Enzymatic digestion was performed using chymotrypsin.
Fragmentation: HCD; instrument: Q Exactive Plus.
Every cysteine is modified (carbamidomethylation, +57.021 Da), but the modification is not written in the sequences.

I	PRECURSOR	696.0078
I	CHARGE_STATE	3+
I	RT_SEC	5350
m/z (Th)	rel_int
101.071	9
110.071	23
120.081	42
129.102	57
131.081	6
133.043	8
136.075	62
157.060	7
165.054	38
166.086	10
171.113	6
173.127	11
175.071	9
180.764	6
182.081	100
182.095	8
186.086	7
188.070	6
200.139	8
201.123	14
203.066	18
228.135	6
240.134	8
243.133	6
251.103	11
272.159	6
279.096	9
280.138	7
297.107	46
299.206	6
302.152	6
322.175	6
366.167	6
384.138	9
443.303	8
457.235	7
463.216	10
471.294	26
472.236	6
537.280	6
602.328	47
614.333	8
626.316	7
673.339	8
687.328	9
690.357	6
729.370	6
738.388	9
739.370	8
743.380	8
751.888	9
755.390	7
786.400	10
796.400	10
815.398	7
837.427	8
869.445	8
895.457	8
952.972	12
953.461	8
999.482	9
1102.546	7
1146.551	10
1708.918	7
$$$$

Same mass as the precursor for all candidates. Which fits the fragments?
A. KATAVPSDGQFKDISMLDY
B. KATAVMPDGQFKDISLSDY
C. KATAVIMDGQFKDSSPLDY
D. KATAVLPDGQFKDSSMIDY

B. A count of matched b and y ions gives 8 for A, 11 for B, 6 for C and 6 for D.

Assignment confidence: confident
Peak annotations: 182.081 is y1 | 297.107 is y2 | 384.138 is y3 | 200.139 is b2 | 471.294 is b5 | 602.328 is b6 | 999.482 is b10 | 1146.551 is b11 | 751.888 is b14(2+) | 895.457 is b17(2+) | 952.972 is b18(2+) | 279.096 is y2-H2O | 796.400 is b8-H2O | 743.380 is b14-NH3(2+) | 786.400 is b15-H2O(2+) | 171.113 is internal AV | 173.127 is internal IS-CO | 175.071 is internal SD-CO | 186.086 is internal GQ | 201.123 is internal IS | 203.066 is internal SD | 272.159 is internal TAV | 302.152 is internal AVM | 101.071 is Imm-Q | 120.081 is Imm-F | 136.075 is Imm-Y